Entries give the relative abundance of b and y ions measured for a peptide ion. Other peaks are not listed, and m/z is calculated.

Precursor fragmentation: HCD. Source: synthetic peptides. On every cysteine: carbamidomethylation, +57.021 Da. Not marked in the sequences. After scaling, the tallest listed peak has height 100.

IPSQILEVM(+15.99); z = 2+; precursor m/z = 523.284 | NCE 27
166.053	100	y1
211.144	3	b2
265.122	34	y2
394.164	2	y3
426.235	19	b4
507.248	4	y4
539.319	21	b5
620.332	1	y5
652.403	9	b6
781.445	28	b7
880.514	18	b8

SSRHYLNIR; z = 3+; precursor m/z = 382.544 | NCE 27
175.119	23	y1
234.619	25	b4(2+)
288.203	14	y2
316.151	26	b5(2+)
331.172	26	b3
339.700	5	y5(2+)
372.693	9	b6(2+)
402.246	100	y3
408.230	6	y6(2+)
429.714	11	b7(2+)
468.231	90	b4
486.280	9	y7(2+)
515.330	81	y4
529.796	24	y8(2+)
631.295	26	b5
678.393	28	y5
744.379	1	b6
815.452	1	y6
858.422	3	b7

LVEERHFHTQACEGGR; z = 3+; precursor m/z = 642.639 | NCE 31
213.160	25	b2
289.162	24	y3
524.770	33	b8(2+)
578.235	37	y5
639.323	30	b10(2+)
649.272	55	y6
650.286	22	y11(2+)
777.331	22	y7
792.858	38	y13(2+)
819.378	19	b13(2+)
857.379	100	y14(2+)
878.378	76	y8
906.913	28	y15(2+)
911.473	49	b7
1048.532	17	b8

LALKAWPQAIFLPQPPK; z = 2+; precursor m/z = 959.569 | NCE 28
147.113	3	y1
185.128	8	b2
244.166	7	y2
298.213	5	b3
341.218	67	y3
426.307	12	b4
469.277	2	y4
490.290	1	b9(2+)
497.345	32	b5
566.330	34	y5
618.361	1	y11(2+)
679.414	7	y6
683.424	42	b6
711.401	2	y12(2+)
780.477	2	b7
810.967	10	y14(2+)
826.482	9	y7
867.509	5	y15(2+)
908.535	3	b8
939.566	4	y8
979.572	3	b9
1010.603	4	y9
1092.656	5	b10
1138.662	4	y10
1235.715	100	y11
1239.725	3	b11
1352.809	10	b12
1421.794	23	y12
1492.831	18	y13
1577.920	9	b14

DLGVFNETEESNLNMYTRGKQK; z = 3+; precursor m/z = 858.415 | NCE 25
147.113	7	y1
229.118	19	b2
286.140	43	b3
385.208	19	b4
532.277	5	b5
720.375	7	y12(2+)
784.896	14	y13(2+)
849.417	33	y14(2+)
899.941	28	y15(2+)
964.463	22	y16(2+)
1021.484	42	y17(2+)
1095.018	100	y18(2+)
1144.552	10	y19(2+)
1173.063	26	y20(2+)

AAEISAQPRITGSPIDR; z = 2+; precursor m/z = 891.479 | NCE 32
143.081	11	b2
175.119	100	y1
272.124	30	b3
290.146	2	y2
385.208	3	b4
472.240	7	b5
500.283	8	y4
543.277	2	b6
556.315	13	y10(2+)
620.344	2	y11(2+)
644.336	4	y6
655.862	3	y12(2+)
699.378	6	y13(2+)
745.384	3	y7
755.920	60	y14(2+)
858.468	7	y8
924.490	3	b9
1282.675	10	b13
1607.839	37	b16